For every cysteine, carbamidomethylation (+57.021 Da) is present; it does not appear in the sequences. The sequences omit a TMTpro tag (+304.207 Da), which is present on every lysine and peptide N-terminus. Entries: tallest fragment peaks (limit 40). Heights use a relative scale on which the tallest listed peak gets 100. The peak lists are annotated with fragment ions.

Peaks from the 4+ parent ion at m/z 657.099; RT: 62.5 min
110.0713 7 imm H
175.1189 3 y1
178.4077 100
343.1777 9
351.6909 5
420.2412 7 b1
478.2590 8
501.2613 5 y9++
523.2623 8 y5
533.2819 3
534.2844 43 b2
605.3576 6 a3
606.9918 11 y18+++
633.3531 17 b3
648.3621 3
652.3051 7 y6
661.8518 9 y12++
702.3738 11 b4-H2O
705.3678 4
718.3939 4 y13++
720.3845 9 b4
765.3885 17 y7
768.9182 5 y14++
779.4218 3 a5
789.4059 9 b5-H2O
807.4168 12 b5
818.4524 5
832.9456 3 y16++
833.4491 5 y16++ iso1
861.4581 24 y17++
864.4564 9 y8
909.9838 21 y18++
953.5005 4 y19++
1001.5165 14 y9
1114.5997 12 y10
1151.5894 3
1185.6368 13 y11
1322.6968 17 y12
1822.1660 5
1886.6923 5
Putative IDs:
1. DNVSSPGGATIHALHVLESGGFR - near certain, 99%
Modified residues: only the fixed ones
Monoisotopic mass: 2624.3632 Da
Matched intensity: 68%
Cleavages seen: 18 of 22
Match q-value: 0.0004
Taxon: Homo sapiens
Precursor neutral mass: 2624.367 Da
Order not fixed by the main ion series: G8-A9, S19-F22

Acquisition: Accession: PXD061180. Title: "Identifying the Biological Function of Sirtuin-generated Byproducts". The sample comes from Homo sapiens. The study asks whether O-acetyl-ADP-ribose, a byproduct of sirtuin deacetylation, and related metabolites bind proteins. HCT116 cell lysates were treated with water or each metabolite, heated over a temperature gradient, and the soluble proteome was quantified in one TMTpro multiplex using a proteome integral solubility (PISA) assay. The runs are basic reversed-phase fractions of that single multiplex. The peptides come from proteins digested with trypsin. The peptide ions were fragmented by HCD; the mass spectrometer was Orbitrap Fusion Lumos.